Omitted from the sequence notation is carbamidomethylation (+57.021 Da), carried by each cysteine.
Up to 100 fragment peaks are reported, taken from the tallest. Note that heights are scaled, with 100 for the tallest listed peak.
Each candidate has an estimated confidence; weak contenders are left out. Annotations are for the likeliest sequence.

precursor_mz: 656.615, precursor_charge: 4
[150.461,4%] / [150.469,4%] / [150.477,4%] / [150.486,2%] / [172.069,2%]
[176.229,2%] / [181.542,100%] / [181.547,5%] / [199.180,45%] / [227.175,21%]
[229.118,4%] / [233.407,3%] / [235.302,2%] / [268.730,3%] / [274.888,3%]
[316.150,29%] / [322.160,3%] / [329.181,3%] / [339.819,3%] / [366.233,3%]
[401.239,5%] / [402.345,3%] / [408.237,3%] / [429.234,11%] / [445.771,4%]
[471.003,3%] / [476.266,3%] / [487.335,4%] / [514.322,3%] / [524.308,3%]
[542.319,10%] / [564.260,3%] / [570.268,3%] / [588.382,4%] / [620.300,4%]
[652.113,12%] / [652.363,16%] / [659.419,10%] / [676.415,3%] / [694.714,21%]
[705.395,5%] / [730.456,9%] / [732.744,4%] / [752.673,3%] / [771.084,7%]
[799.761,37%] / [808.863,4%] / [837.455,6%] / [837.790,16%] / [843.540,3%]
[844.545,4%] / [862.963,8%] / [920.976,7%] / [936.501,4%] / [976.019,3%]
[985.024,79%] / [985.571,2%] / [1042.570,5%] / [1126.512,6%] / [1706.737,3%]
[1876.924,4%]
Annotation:
y4 487.335
y5 588.382
y6 659.419
y7 730.456
y8 843.540
y16²⁺ 862.963
y17²⁺ 936.501
y18²⁺ 985.024
y19³⁺ 694.714
y22³⁺ 799.761
y23³⁺ 837.455
b2 227.175
b4 429.234
b5 542.319
y18-H2O²⁺ 976.019
b5-H2O 524.308
a2 199.180
a4 401.239
a5 514.322
p-H2O⁴⁺ 652.113
p-NH3⁴⁺ 652.363
int(DL) 229.118
int(LSD) 316.150
int(RPGP) 408.237
y23³⁺+i 837.790
y8+i 844.545
Likeliest peptide: ILSDLLPFCRPGPEGQLAATALRK (confidence 0.99)
Backbone bonds with an ion: 12 of 23; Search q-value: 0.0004; Protein: Rho guanine nucleotide exchange factor 1 (ARHGEF1, Q92888); Protein positions: 807-830; Precursor neutral mass: 2622.431 Da; Stretches of unproven order: S3-D4, C9-Q16, A21-K24

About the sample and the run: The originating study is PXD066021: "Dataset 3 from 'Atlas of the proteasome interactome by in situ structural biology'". Sample: Homo sapiens. Sample conditions: strain: HCT116; material: cells; genotype: RPN11 biotin-TEV tagged knock-in; treatment: in situ SDA UV crosslinking. Digestion of the proteins employed trypsin. The measurements were made on Orbitrap Eclipse.